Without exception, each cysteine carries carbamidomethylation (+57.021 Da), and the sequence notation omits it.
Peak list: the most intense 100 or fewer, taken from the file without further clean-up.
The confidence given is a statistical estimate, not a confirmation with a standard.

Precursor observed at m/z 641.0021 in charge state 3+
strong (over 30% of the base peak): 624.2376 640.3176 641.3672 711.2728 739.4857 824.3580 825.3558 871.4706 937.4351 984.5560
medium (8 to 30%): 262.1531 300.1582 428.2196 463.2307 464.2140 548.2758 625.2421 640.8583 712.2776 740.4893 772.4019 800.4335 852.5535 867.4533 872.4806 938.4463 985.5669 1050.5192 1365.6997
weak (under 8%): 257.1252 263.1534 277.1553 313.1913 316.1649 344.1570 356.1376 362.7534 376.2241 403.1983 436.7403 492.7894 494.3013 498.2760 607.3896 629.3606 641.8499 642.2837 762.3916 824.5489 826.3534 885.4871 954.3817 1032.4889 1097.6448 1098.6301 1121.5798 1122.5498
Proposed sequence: LVAGQSPFAIILSCSDSR - 0.99
PTMs: only the fixed ones; Explained intensity: 60%; Bond coverage: 9 of 17; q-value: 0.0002; Taxon: Myxococcus xanthus; Peptide ends: one end was not made by the enzyme; Order not fixed by the main ion series: L1-S6, P7-F8, S15-D16, S17-R18
Peak identities:
262.1531	y2+
464.2140	y4+
624.2376	y5+
711.2728	y6+
356.1376	y6++
824.3580	y7+
937.4351	y8+
1050.5192	y9+
1121.5798	y10+
1365.6997	y12+
800.4335	b8+
871.4706	b9+
984.5560	b10+
1097.6448	b11+
257.1252	internal AGQ
316.1649	internal PFA
344.1570	internal AGQS
403.1983	internal SPFA
263.1534	y2+ M+1
625.2421	y5+ M+1
712.2776	y6+ M+1
825.3558	y7+ M+1
826.3534	y7+ M+2
872.4806	b9+ M+1
938.4463	y8+ M+1
985.5669	b10+ M+1

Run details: The sample analysed here came from Myxococcus xanthus DK 1622. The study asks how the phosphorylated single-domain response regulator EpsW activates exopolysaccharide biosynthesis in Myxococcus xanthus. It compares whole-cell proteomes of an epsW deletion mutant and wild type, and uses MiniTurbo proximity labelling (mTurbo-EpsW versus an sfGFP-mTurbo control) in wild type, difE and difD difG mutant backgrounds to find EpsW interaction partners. The enzyme used for digestion was trypsin. These are HCD spectra acquired on Orbitrap Exploris 480.